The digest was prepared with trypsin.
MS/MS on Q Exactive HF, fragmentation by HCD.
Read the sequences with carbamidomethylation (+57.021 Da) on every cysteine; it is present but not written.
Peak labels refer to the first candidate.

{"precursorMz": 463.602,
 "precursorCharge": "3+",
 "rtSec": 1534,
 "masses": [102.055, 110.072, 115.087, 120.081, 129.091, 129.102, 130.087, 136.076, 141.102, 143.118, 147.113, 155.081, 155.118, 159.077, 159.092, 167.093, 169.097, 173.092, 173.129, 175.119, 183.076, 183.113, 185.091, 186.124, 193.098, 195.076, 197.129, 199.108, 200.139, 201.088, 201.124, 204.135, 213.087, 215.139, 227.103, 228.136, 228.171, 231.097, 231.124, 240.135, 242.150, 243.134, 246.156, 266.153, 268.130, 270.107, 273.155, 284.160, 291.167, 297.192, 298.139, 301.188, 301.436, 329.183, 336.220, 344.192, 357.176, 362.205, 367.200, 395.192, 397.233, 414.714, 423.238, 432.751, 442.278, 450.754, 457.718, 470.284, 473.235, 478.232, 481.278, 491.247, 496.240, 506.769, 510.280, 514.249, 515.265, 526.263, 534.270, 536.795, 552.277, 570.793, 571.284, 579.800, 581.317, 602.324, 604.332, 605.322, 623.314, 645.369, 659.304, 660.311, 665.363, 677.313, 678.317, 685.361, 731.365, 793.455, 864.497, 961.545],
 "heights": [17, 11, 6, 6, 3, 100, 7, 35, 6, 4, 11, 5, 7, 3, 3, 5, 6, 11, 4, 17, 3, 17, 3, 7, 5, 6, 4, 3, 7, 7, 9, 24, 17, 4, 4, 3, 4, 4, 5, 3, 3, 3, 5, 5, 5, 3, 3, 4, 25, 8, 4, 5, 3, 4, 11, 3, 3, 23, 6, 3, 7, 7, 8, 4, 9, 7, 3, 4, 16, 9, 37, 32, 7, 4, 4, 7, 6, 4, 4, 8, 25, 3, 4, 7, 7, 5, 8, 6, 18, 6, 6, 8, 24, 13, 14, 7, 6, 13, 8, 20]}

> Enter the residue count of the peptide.
Residues: 12.

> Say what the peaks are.
175.119,y1 +R
423.238,y3 +TF
552.277,y4 +E
665.363,y5 +I
793.455,y6 +K
397.233,y6(2+)
864.497,y7 +A
432.751,y7(2+)
961.545,y8 +P
481.278,y8(2+)
581.317,y10(2+) +AE
645.369,y11(2+) +K
228.171,b2 +VK
534.270,y4-18
268.130,y4-17(2+)
536.795,y9-18(2+)
141.102,b3-18(2+)
297.192,internal-PAK
298.139,internal-AEP
329.183,internal-KAE
491.247,internal-IETF
102.055,immonium E
120.081,immonium F

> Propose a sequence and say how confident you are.
#1 VKAEPAKIETFR (99%)

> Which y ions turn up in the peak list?
y1, y3, y4, y5, y6, y7, y8, y10 and y11.